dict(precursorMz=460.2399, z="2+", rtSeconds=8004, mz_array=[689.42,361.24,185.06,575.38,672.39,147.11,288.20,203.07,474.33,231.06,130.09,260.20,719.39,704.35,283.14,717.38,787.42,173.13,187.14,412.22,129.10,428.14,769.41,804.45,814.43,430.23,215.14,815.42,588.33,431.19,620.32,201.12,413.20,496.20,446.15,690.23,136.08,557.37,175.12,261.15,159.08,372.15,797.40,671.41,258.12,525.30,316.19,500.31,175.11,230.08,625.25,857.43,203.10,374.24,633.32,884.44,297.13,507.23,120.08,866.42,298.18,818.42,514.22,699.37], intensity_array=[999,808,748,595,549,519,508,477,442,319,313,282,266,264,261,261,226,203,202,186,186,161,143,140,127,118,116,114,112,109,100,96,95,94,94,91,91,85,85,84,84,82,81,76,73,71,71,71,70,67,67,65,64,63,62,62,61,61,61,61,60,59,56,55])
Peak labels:
m/z 689.42: y6
m/z 361.24: y3
m/z 575.38: y5
m/z 672.39: y6-NH3
m/z 147.11: y1
m/z 203.07: a2
m/z 474.33: y4
m/z 231.06: b2
m/z 130.09: y1-NH3
m/z 260.20: y2
m/z 787.42: y7-NH3
m/z 187.14: internal TI-CO
m/z 129.10: y1-H2O
m/z 428.14: b4-H2O
m/z 804.45: y7
m/z 430.23: internal NTIT
m/z 215.14: internal TI
m/z 446.15: b4
m/z 557.37: y5-H2O
m/z 671.41: y6-H2O
m/z 316.19: internal TIT
m/z 230.08: internal DN
m/z 298.18: internal TIT-H2O
Best match: DDNTITIK
Assignment confidence: 0.99
Elemental formula: C38H66N10O16
Calculated mass: 918.4658 Da
Mass error: -0.6 ppm
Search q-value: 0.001
Observed mass: 918.465 Da

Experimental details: Organism: Schaalia odontolytica. Cells grown 24 h in BHI; SDS boiling, freeze-thaw and washes to purify cell walls; mutanolysin release of cell wall proteins; FASP trypsin digestion; C18 cleanup; nanoLC-MS/MS on Orbitrap Fusion. The sample: material: cell wall; medium: brain heart infusion (BHI) broth; time: 24 h growth; extract: mutanolysin-released cell wall proteins. The proteins underwent trypsin digestion. Instrument of acquisition: Orbitrap Fusion.